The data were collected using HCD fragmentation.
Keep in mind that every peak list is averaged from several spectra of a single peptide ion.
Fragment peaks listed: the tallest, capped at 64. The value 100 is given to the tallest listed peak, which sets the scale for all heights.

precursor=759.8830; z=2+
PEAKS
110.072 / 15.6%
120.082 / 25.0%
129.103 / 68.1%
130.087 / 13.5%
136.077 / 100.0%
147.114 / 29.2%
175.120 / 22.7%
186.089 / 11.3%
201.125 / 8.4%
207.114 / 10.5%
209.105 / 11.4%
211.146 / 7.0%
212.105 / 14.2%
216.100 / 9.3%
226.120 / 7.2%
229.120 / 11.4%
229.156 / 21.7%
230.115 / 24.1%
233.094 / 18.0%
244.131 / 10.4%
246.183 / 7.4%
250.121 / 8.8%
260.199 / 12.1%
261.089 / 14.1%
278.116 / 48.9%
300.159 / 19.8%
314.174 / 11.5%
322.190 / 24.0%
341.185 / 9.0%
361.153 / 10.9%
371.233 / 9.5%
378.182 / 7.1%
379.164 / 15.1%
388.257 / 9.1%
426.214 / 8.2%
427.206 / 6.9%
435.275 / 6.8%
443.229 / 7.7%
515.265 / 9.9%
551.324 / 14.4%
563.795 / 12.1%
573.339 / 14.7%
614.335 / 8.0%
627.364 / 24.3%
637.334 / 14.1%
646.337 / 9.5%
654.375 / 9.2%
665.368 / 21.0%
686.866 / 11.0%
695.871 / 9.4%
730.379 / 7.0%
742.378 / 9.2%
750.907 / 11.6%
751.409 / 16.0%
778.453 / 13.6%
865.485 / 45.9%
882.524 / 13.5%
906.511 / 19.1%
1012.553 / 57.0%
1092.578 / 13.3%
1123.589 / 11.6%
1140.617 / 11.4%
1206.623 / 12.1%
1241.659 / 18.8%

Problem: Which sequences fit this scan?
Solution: YNTQFSLNYQLK
Confidence: high

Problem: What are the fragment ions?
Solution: 120.082 [imm. F], 129.103 [y1-H2O+], 130.087 [y1-NH3+], 136.077 [imm. Y], 147.114 [y1+], 201.125 [internal-SL], 212.105 [internal-TQ-H2O], 216.100 [internal-NT], 230.115 [internal-TQ], 250.121 [a2+], 260.199 [y2+], 261.089 [b2-NH3+], 278.116 [b2+], 361.153 [b3-H2O+], 371.233 [y3-NH3+], 379.164 [b3+], 388.257 [y3+], 551.324 [y4+], 665.368 [y5+], 778.453 [y6+], 865.485 [y7+], 1012.553 [y8+], 1123.589 [y9-NH3+], 1140.617 [y9+], 1241.659 [y10+]

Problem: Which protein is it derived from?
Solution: Lipopolysaccharide glucosyltransferase WaaO (waaO, P27128), residues 239 to 250.

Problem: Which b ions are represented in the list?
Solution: b2 and b3.